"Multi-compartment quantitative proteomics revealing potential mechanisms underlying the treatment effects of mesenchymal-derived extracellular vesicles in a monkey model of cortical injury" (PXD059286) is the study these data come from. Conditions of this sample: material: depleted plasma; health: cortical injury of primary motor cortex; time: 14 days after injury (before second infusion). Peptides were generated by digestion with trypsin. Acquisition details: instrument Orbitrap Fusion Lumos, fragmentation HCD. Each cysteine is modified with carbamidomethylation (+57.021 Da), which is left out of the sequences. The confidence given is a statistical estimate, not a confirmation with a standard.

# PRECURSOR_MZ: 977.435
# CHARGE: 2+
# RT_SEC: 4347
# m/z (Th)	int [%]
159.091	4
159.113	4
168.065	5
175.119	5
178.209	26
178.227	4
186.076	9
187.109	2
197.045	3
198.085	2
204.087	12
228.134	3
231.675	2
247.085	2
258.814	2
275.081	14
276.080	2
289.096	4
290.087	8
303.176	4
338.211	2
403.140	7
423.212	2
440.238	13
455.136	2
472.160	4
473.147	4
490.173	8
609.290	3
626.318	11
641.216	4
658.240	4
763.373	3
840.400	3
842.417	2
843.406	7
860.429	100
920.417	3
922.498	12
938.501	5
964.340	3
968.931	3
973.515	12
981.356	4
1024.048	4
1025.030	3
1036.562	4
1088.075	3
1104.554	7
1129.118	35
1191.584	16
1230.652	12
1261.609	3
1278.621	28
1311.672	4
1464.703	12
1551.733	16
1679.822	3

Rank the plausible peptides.
NCQSWSSMIPHWHQR [0.99]

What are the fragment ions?
159.09 is immonium W | 175.12 is y1 | 247.09 is a2 | 275.08 is b2 | 289.10 is int CQ | 303.18 is y2 | 403.14 is b3 | 423.21 is y3-NH3 | 440.24 is y3 | 472.16 is b4-H2O | 473.15 is b4-NH3 | 490.17 is b4 | 609.29 is y4-NH3 | 626.32 is y4 | 658.24 is b5-H2O | 763.37 is y5 | 840.40 is y13++ | 843.41 is y6-NH3 | 860.43 is y6 | 920.42 is y14++ | 964.34 is b8-NH3 | 968.93 is precursor-NH3++ | 973.52 is y7 | 981.36 is b8 | 1104.55 is y8 | 1191.58 is y9 | 1278.62 is y10 | 1464.70 is y11 | 1551.73 is y12